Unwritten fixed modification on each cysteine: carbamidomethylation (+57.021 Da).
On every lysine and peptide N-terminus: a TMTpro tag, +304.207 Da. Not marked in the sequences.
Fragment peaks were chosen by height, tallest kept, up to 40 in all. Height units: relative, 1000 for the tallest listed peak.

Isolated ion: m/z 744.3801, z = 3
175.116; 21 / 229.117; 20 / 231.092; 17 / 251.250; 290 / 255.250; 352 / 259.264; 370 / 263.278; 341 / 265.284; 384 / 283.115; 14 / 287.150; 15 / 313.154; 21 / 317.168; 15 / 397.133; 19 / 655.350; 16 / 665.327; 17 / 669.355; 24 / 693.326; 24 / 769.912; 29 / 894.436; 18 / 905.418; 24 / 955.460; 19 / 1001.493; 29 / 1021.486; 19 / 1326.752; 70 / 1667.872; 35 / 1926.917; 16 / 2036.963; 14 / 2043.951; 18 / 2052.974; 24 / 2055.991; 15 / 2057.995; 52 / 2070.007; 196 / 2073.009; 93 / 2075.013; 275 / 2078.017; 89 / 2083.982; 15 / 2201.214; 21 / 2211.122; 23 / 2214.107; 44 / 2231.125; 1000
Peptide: NNCPDKTSAAAGSSSR [90%]
PTMs: only the fixed ones
Chemical formula: C77[13C]14H153N25[15N]4O33S
Bonds covered: 5 of 15
Observed mass: 2230.118 Da
Ions assigned: 175.12 [y1 +R]; 894.44 [y10]; 1326.75 [y11 +K]; 769.91 [y13^2 +PD]; 693.33 [b3 +NNC]; 905.42 [b5 +PD]; 669.36 [b6^2 +K]; 1667.87 [b10]; 655.35 [y11-NH3^2]; 665.33 [a3]

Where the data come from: Sample: Cricetulus griseus. The proteins underwent trypsin digestion. Analysis was carried out on timsTOF Pro.